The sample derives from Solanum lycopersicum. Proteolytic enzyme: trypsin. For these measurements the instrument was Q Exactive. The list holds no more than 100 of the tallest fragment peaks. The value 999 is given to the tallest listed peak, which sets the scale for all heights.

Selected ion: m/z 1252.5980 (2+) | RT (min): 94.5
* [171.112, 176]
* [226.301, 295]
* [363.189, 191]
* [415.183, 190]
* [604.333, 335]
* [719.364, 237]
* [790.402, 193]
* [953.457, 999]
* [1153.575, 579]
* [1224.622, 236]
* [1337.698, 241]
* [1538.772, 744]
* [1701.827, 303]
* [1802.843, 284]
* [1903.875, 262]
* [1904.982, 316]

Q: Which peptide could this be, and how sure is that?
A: VAEDWTTYSNLASIYADAGLTDK 99%

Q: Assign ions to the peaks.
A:
953.457 y9+
1538.772 y15+
1153.575 y11+
604.333 y6+
1701.827 y16+
1337.698 y13+
719.364 y7+
1224.622 y12+
790.402 y8+
363.189 y3+
415.183 b4+
171.112 b2+